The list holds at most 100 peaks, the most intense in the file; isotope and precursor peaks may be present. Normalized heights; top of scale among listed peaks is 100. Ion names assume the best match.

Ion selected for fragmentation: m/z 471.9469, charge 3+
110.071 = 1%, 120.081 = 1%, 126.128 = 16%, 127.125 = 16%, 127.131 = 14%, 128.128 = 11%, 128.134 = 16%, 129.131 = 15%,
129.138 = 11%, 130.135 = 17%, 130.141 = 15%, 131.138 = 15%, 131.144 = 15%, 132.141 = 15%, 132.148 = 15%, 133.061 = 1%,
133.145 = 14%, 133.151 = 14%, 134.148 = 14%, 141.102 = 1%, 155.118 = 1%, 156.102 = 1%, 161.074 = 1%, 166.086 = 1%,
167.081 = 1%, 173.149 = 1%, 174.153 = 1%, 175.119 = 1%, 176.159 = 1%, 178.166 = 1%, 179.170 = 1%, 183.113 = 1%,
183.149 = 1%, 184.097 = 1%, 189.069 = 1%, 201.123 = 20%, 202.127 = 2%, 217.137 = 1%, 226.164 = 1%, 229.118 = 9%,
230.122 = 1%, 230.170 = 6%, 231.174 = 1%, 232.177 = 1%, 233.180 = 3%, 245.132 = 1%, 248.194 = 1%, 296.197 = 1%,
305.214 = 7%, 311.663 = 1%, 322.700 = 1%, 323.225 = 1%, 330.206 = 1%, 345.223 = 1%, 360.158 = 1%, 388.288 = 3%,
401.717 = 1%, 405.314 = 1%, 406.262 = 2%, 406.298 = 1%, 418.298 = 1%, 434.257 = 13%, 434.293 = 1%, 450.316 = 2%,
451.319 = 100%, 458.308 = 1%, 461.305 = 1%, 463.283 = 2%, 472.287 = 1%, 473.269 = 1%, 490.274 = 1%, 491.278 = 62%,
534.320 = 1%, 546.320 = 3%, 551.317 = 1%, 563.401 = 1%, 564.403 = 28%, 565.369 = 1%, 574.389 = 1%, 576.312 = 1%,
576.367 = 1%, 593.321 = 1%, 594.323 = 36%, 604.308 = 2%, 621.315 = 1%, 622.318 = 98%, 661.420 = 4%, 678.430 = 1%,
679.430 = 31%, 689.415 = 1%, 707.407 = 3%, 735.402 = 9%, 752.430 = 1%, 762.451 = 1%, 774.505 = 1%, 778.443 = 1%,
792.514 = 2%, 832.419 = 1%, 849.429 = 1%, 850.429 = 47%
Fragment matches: 451.319 y1+ | 226.164 y1++ | 564.403 y2+ | 679.430 y3+ | 792.514 y4+ | 434.257 b1+ | 491.278 b2+ | 622.318 b3+ | 735.402 b4+ | 850.429 b5+ | 434.293 y1-NH3+ | 661.420 y3-H2O+ | 774.505 y4-H2O+ | 604.308 b3-H2O+ | 832.419 b5-H2O+ | 406.262 a1+ | 463.283 a2+ | 594.323 a3+ | 707.407 a4+ | 161.074 int GM-CO | 189.069 int GM | 201.123 int ID-CO | 217.137 int MI-CO | 229.118 int ID | 245.132 int MI | 360.158 int MID | 305.214 tag ion | 126.128 tag reporter | 127.125 tag reporter | 127.131 tag reporter | 128.128 tag reporter | 128.134 tag reporter | 129.131 tag reporter | 129.138 tag reporter | 130.135 tag reporter | 130.141 tag reporter | 131.138 tag reporter | 131.144 tag reporter | 132.141 tag reporter | 132.148 tag reporter | 133.145 tag reporter | 133.151 tag reporter | 134.148 tag reporter | 202.127 int ID-CO isotope | 230.122 int ID isotope
Sequence: [+304.2071]-EGMIDIK[+304.2071] 0.99
Elemental formula: C50[13C]14H110N10[15N]4O18S
Error: -0.4 ppm
Share of listed intensity explained: 94%
Bonds covered: 6 of 6
Source protein: Ras-related protein Rab-6B (Rab6b, A0A0G2JT78)
Organism: Rattus norvegicus
Stretches of unproven order: none

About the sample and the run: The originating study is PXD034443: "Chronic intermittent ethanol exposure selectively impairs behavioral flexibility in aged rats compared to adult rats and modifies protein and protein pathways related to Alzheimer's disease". Organism: Rattus norvegicus. Recorded for this sample: material: hippocampus; time: young adult (8 weeks old at start); tmt mix: ethanol gavage and water gavage rats; fraction: 24. Proteins were proteolysed with trypsin. What were the spectra measured on? Q Exactive HF.